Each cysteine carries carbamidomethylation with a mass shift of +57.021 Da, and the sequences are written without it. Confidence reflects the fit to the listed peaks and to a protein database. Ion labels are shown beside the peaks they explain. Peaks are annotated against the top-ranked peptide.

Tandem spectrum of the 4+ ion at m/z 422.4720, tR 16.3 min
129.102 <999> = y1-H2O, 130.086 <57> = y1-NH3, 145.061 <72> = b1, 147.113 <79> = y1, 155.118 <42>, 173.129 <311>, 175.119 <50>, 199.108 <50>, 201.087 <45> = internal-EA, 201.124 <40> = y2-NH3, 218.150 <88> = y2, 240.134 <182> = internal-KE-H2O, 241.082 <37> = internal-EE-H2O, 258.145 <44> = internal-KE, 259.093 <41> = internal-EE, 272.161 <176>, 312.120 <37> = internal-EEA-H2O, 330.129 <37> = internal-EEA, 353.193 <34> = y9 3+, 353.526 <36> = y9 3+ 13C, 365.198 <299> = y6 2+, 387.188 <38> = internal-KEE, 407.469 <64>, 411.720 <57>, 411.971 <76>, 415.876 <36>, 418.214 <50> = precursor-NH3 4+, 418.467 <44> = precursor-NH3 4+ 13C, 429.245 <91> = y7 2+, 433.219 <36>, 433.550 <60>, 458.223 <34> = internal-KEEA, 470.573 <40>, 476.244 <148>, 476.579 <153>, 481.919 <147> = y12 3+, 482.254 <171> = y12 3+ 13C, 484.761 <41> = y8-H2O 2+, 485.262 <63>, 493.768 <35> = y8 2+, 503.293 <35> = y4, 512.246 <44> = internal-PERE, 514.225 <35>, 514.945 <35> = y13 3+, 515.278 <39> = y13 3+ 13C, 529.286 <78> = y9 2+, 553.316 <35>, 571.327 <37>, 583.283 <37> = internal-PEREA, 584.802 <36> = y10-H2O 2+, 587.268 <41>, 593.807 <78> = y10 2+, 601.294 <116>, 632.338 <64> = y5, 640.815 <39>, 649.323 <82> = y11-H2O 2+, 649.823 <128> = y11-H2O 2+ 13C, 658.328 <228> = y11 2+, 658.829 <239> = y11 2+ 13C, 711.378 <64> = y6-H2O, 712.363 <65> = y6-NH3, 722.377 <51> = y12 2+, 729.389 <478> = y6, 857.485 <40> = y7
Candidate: [Carbamyl]-TVKEEAEKPEREAK
Chance of being right: 99%
Formula: C70H119N21O27 | Mass error: +0.3 ppm | Bonds covered: 12 of 13 | From protein: Glucosidase 2 subunit beta (PRKCSH, P14314) | Location: 178-191 | Neutral mass: 1685.859 Da | Residues the ladder does not order: R11-E12

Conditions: The material is from Homo sapiens. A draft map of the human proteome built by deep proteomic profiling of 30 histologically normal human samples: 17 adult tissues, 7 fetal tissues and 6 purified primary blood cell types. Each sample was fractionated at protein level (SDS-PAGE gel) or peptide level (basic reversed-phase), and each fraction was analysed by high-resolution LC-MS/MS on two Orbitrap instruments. Experimental condition: clinical group: histologically normal; time: adult; material: natural killer cells; extract: basic reversed-phase peptide fractionation; method: basic reversed-phase fractionation, LTQ Orbitrap Elite; fraction: 07. The digest was prepared with trypsin. MS/MS fragmentation: HCD.